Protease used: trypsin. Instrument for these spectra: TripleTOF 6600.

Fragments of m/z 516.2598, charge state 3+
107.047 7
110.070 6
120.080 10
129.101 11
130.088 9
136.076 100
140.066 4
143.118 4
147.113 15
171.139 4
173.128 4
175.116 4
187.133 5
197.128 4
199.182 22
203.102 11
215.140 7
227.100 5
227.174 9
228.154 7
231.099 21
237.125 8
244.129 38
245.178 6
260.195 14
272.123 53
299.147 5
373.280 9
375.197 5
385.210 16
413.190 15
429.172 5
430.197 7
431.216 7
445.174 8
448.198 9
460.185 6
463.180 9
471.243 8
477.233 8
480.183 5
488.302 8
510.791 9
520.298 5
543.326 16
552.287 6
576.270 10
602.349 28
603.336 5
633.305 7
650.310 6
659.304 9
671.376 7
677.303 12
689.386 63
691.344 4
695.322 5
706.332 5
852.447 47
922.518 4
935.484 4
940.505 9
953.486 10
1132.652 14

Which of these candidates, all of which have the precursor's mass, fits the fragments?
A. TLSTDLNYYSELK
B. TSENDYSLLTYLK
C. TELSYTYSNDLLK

The answer is C. Tally of matched b and y ions: 3 for A, 2 for B and 11 for C.

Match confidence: 99%
Peaks accounted for: 129.101 y(1)-H2O+, 130.088 y(1)-NH3+, 136.076 Imm-Y, 147.113 y(1)+, 199.182 int LL-CO, 203.102 a(2)+, 227.174 int LL, 231.099 b(2)+, 260.195 y(2)+, 373.280 y(3)+, 431.216 b(4)+, 488.302 y(4)+, 576.270 b(5)-H2O+, 602.349 y(5)+, 671.376 y(6)-H2O+, 677.303 b(6)-H2O+, 689.386 y(6)+, 695.322 b(6)+, 852.447 y(7)+, 935.484 y(8)-H2O+, 953.486 y(8)+